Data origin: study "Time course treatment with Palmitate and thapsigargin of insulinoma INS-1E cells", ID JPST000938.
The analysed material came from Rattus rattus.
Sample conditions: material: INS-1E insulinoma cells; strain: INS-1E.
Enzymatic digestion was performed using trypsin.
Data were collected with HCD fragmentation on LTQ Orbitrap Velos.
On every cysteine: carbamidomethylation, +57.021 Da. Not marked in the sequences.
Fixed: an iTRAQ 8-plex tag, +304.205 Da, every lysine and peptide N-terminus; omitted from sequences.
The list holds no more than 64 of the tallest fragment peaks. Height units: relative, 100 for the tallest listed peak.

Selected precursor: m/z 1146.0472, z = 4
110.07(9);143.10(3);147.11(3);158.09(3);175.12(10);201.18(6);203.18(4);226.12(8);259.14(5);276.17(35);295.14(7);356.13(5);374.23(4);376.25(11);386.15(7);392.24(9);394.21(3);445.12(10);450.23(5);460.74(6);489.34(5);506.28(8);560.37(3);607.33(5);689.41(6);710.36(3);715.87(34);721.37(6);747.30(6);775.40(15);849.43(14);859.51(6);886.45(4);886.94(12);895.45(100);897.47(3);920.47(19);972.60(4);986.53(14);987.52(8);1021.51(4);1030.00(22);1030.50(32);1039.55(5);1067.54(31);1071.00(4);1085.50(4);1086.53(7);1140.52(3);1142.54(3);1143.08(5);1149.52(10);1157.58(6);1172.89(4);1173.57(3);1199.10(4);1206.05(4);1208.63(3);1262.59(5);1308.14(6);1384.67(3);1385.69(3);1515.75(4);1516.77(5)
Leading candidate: SNTGGQAFPQCVFDHW[Dioxidation]QILPGDPFDNSSRPSQVVAETR - 0.35 / another sequence or form - 0.65
Labelled peaks: 110.07 (H immonium); 158.09 (y1-NH3); 175.12 (y1); 226.12 (int. PQ); 259.14 (y2-NH3); 276.17 (y2); 356.13 (int. HW[Dioxidation]); 386.15 (int. PQC); 392.24 (b1); 506.28 (b2); 607.33 (b3); 715.87 (y13++); 721.37 (b5); 747.30 (int. PQCVFD); 849.43 (b6); 886.45 (y16-H2O++); 886.94 (y16-NH3++); 895.45 (y16++); 920.47 (b7); 986.53 (y9); 987.52 (y9 isotope); 1030.00 (y19++); 1030.50 (y19++ isotope); 1039.55 (a8); 1067.54 (b8); 1086.53 (y20++); 1140.52 (b17-NH3++); 1143.08 (y21++); 1384.67 (y24++)